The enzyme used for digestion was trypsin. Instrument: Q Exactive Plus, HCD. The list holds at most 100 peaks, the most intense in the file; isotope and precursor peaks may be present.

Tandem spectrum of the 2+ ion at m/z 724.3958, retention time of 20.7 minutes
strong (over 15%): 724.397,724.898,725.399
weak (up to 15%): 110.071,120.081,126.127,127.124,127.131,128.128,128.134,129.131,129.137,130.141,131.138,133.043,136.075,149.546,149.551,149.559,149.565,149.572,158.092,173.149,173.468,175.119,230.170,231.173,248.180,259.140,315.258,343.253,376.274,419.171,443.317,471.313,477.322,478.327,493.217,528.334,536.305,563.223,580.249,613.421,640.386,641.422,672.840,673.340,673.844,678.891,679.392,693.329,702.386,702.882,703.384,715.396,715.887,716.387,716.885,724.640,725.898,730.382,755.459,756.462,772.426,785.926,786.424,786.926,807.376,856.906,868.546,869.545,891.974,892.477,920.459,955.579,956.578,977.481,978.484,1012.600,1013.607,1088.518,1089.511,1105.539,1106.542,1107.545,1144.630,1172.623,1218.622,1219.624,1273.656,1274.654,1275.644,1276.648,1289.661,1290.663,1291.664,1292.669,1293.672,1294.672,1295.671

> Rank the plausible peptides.
[+229.1629]-LQGLNISGC[+57.0215]TR
ID confidence: firm, 99%
Lower-ranked matches: none

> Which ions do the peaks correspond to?
126.13 tag reporter
127.12 tag reporter
127.13 tag reporter
128.13 tag reporter
128.13 tag reporter
129.13 tag reporter
129.14 tag reporter
130.14 tag reporter
131.14 tag reporter
133.04 C(cam) immonium
158.09 y1-NH3
175.12 y1
230.17 cleaved tag
231.17 cleaved tag M+1
259.14 y2-NH3
315.26 a1
343.25 b1
419.17 y3-NH3
443.32 a2
471.31 b2
493.22 y4
528.33 b3
563.22 y5-NH3
580.25 y5
613.42 a4
641.42 b4
693.33 y6
715.40 precursor-H2O(2+)
715.89 precursor-NH3(2+)
716.39 precursor-NH3(2+) M+1
716.89 precursor-NH3(2+) M+2
724.40 precursor(2+)
724.90 precursor(2+) M+1
725.40 precursor(2+) M+2
725.90 precursor(2+) M+3
755.46 b5
756.46 b5 M+1
807.38 y7
868.55 b6
869.55 b6 M+1
920.46 y8
955.58 b7
956.58 b7 M+1
977.48 y9
978.48 y9 M+1
1012.60 b8
1013.61 b8 M+1
1088.52 y10-NH3
1105.54 y10
1106.54 y10 M+1
1107.55 y10 M+2
1144.63 a9
1172.62 b9

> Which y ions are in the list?
y1, y4, y5, y6, y7, y8, y9 and y10.

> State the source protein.
Uncharacterized protein (CTHT_0068880, G0SH65, Chaetomium thermophilum), residues 239 to 249.

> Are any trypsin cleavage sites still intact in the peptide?
No, none.